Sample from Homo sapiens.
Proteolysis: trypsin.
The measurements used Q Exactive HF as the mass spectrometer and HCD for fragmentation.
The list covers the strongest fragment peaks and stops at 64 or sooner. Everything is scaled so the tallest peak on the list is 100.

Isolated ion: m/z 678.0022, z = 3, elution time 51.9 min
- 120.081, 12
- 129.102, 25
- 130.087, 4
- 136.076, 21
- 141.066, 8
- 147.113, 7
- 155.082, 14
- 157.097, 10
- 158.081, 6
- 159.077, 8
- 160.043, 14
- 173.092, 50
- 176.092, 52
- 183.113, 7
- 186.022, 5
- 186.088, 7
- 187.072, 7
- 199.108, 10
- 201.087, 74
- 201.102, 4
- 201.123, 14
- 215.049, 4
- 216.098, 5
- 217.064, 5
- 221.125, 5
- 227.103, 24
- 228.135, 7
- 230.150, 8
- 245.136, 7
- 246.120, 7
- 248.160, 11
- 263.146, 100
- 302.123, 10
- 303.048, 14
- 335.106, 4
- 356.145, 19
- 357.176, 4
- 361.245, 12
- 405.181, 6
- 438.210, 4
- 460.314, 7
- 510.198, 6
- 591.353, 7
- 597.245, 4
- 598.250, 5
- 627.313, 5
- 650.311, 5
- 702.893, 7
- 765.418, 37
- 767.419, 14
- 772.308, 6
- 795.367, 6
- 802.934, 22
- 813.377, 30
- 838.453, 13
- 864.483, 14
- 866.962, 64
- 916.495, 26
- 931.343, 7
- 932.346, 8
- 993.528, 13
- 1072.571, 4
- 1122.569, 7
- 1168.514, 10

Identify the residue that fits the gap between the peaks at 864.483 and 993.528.
The residue mass of glutamate (E) is 129.043, which matches the gap of 129.045.

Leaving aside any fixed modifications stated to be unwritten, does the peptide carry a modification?
No, none.

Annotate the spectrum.
- 120.081: imm F
- 129.102: y1-H2O
- 130.087: y1-NH3
- 136.076: imm Y
- 147.113: y1
- 159.077: a2
- 187.072: b2
- 230.150: y2-H2O
- 248.160: y2
- 356.145: internal-PEE
- 361.245: y3
- 405.181: internal-VSSM
- 460.314: y4
- 591.353: y5
- 650.311: b6
- 765.418: y7
- 795.367: b7-H2O
- 813.377: b7
- 864.483: y8
- 993.528: y9
- 1122.569: y10
- 1168.514: b10

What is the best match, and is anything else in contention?
GETKSFYPEEVSSMVLTK (99%)

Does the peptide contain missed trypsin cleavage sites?
1, after K4.

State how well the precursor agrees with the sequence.
-1.1 ppm, based on a calculated m/z of 678.0030.